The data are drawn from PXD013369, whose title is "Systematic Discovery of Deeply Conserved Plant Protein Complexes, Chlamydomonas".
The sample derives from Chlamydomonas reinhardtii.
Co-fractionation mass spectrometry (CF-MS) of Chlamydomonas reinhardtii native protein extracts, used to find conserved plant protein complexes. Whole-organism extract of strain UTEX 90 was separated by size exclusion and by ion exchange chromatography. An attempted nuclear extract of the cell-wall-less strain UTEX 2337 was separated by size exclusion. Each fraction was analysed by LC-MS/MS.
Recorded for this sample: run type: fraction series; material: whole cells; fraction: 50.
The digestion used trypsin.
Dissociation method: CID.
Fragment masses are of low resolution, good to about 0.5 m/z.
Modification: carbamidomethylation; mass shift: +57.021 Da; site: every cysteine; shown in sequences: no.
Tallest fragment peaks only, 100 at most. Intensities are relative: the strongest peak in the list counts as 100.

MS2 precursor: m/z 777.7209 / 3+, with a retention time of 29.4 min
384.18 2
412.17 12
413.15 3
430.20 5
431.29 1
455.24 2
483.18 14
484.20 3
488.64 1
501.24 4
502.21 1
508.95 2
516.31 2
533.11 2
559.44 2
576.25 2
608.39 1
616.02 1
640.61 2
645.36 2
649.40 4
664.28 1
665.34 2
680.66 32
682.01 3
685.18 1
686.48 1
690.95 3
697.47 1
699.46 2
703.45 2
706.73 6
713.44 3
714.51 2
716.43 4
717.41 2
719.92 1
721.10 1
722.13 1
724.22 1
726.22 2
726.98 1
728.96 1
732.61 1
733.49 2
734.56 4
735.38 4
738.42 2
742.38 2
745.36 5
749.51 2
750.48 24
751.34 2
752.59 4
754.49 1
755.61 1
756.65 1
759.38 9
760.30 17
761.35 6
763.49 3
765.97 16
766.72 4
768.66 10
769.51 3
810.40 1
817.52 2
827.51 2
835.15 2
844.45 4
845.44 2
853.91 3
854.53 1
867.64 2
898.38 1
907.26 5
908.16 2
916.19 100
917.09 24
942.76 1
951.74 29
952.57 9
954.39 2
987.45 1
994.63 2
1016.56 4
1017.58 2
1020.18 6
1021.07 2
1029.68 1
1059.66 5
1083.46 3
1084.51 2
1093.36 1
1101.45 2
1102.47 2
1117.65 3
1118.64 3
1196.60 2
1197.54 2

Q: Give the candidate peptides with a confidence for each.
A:
  EYHAPTEGSELTTAQAEQLKK: 0.99

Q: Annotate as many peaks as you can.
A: 645.36 y(5), 716.43 y(6), 844.45 y(7), 1016.56 y(9), 1117.65 y(10), 752.59 y(14)++, 916.19 y(17)++, 951.74 y(18)++, 430.20 b(3), 501.24 b(4), 827.51 y(7)-NH3, 412.17 b(3)-H2O, 1083.46 b(10)-H2O, 483.18 b(4)-H2O or y(13)+++, 680.66 y(12)++ or y(19)+++, 413.15 b(3)-H2O M+1, 431.29 b(3) M+1, 502.21 b(4) M+1, 717.41 y(6) M+1, 845.44 y(7) M+1, 1017.58 y(9) M+1, 1084.51 b(10)-H2O M+1, 1118.64 y(10) M+1

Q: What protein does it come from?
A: V-type proton ATPase subunit C (CHLRE_06g250250v5, A8HYU2), residues 245 to 265.

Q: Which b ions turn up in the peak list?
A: b3 and b4.

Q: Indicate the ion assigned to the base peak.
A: m/z: 916.19 | Ion: y(17)++ | Description: the last 17 residues (PTEGSELTTAQAEQLKK), charge 2+